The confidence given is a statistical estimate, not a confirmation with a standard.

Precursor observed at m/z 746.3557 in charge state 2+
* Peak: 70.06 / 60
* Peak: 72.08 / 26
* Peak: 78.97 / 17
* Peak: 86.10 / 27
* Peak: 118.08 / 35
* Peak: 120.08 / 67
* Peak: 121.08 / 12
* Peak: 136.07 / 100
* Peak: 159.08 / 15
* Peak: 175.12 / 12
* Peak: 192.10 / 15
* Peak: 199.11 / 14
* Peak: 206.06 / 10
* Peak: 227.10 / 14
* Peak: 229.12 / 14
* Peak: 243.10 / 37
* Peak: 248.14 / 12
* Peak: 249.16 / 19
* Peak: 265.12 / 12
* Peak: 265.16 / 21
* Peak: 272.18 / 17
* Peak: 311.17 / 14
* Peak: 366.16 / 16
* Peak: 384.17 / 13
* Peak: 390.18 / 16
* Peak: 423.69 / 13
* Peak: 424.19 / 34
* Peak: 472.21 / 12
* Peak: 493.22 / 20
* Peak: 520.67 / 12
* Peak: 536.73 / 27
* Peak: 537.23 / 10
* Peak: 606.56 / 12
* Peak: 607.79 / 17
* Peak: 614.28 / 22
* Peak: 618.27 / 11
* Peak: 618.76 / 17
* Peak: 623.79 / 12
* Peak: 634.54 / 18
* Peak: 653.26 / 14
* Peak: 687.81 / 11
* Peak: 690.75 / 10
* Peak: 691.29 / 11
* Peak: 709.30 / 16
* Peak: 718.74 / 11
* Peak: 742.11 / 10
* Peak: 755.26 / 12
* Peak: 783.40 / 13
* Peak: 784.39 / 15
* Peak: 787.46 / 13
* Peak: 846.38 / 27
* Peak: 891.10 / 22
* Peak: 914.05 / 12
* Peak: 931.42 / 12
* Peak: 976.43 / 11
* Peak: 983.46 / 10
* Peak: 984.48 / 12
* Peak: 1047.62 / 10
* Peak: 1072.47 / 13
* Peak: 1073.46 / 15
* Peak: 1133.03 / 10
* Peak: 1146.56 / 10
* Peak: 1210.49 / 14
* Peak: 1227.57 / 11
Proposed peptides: {"YTTVDEYLNQFV": "probable, 90%"}
Chemical formula: C69H98N14O23
Mass error: +2.6 ppm
Intensity explained: 30%
Neutral mass: 1490.697 Da
Residues the ladder does not order: Y1-T2, V4-E6, Y7-Q10
Annotated peaks:
72.08 → V immonium
86.10 → L/I immonium
118.08 → y_1
120.08 → F immonium
136.07 → Y immonium
265.12 → b_2
265.16 → y_2
366.16 → b_3
691.29 → b_6-H2O
709.30 → b_6
783.40 → y_6
1227.57 → b_10

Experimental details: Taxonomy: Morus alba. Protein digestion was performed with trypsin. These are CID spectra acquired on 6550 iFunnel Q-TOF LC/MS.